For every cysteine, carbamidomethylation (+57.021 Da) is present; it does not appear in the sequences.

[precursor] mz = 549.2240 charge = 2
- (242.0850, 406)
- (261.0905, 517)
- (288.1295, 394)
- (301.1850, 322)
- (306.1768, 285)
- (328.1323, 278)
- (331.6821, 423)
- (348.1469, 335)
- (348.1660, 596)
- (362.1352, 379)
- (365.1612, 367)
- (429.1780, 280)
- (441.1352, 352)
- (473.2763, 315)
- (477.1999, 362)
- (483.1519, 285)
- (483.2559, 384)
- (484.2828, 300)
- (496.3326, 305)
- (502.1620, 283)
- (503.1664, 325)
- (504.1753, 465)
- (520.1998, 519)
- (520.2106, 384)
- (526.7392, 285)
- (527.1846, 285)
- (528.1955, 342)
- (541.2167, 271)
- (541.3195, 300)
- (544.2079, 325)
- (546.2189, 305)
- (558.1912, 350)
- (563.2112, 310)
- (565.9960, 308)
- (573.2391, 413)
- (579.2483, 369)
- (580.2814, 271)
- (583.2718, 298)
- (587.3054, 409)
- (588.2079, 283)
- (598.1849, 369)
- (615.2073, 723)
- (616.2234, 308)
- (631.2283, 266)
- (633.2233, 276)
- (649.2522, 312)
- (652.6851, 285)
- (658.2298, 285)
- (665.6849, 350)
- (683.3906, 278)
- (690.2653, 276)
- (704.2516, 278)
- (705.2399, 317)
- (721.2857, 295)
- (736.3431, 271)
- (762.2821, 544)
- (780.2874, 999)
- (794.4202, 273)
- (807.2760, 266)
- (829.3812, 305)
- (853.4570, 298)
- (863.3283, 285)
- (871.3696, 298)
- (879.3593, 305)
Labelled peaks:
780.2874: b6
615.2073: b5-H2O
762.2821: b6-H2O
261.0905: b2
362.1352: a3
633.2233: b5
Candidate sequences:
#1 EMEENFAVE | 40%

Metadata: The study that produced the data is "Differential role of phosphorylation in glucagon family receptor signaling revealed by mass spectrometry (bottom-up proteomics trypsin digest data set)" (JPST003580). Material from Homo sapiens was analysed. Sample conditions: strain: FreeStyle 293-F; material: cells; treatment: vehicle (DMSO); time: 10 min. Proteolysis: trypsin.